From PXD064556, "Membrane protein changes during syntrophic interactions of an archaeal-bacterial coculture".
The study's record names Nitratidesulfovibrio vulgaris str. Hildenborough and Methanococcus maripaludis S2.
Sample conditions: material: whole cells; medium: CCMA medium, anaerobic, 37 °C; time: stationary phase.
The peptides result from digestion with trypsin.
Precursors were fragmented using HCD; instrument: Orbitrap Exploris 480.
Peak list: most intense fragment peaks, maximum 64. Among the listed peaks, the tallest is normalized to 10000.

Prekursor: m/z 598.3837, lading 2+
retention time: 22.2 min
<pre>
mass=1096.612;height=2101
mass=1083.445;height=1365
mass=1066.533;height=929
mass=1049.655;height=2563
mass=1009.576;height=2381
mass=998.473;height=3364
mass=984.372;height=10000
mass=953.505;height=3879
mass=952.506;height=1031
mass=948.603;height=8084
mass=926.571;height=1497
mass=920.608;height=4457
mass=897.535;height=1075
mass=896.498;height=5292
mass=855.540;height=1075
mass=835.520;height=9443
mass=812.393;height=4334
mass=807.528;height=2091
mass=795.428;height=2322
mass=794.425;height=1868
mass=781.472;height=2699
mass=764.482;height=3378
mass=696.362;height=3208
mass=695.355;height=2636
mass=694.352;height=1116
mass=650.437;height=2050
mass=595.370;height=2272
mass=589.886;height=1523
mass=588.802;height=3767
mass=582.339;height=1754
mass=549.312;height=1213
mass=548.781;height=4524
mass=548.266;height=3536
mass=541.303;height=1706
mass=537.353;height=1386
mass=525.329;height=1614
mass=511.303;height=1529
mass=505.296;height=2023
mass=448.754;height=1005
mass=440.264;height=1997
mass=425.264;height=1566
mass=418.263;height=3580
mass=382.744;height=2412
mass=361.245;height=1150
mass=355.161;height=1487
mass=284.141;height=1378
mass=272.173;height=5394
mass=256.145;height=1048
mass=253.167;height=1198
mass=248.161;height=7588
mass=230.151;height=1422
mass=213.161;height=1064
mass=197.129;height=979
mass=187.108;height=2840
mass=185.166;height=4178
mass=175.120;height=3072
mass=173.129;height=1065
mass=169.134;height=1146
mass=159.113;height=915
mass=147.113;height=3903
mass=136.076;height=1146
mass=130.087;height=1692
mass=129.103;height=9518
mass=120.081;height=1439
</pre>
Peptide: LRAPVLNAITK 0.99
Modified residues: none | Formula: C54H98N16O14 | Calculated mass: 1194.7448 Da | Mass error: +6.7 ppm | Observed mass: 1194.753 Da
Marked peaks: y1-H2O at 129.103; y1-NH3 at 130.087; y1 at 147.113; y2-H2O at 230.151; y2 at 248.161; b2-NH3 at 253.167; y3 at 361.245; b7++ at 382.744; b8++ at 418.263; b10++ at 525.329; b5 at 537.353; b6 at 650.437; b7 at 764.482; a8 at 807.528; b8 at 835.520; y8 at 855.540; a9 at 920.608; y9 at 926.571; b9 at 948.603; b10 at 1049.655